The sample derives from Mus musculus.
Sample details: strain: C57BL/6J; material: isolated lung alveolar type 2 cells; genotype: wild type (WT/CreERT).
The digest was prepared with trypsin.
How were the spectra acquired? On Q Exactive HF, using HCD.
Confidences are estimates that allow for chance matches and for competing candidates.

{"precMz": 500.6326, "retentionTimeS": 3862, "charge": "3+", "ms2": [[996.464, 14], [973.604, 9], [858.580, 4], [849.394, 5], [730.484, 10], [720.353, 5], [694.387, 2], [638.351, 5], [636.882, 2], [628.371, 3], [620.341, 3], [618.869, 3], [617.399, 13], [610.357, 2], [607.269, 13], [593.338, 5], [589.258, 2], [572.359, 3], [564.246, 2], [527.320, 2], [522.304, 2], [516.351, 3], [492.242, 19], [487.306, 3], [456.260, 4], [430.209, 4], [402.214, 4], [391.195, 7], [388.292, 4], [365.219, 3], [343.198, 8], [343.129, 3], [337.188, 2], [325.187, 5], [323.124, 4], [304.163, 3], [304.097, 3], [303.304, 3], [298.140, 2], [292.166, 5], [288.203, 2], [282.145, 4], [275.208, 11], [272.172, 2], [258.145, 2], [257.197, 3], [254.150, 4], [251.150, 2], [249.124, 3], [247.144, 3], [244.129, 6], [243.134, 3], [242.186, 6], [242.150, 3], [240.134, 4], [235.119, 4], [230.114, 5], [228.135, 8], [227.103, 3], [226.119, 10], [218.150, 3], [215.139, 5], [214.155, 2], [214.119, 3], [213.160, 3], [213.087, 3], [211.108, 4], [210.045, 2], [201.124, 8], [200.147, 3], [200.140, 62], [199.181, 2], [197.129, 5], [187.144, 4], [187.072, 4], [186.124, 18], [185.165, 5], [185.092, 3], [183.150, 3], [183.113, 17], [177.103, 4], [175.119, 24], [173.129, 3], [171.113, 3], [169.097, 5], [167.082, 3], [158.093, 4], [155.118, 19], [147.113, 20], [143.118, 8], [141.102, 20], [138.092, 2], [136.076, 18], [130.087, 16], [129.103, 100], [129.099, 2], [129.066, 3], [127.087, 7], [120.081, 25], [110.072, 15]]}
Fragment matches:
  129.103 y1-H2O
  200.140 a2
  147.113 y1
  130.087 y1-NH3
  617.399 y5
  275.208 y2
  730.484 y6
  973.604 y8
  228.135 b2
  343.198 internal LTQ
  325.187 internal LTQ-H2O
  211.108 b2-NH3
  388.292 y3
  858.580 y7
  516.351 y4
  572.359 y10(2+)
  257.197 y2-H2O
  487.306 y8(2+)
  628.371 y11-NH3(2+)
  636.882 y11(2+)
Putative peptide: NIEGIDKLTQLKK [secure, 99%]
Elemental formula: C66H118N18O21; Monoisotopic mass: 1498.8719 Da; Error: +2.7 ppm; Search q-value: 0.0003; Precursor neutral mass: 1498.876 Da; Order not shown by the fragments: N1-I2, G4-I5
Apparently also in the isolation window: NVYKFELDTSER, 3+, precursor 500.92. Ions: y1 175.119, b2 214.119, y2 304.163, y3 391.195, y4 492.242, y5 607.269, y6 720.353, y7 849.394, y8 996.464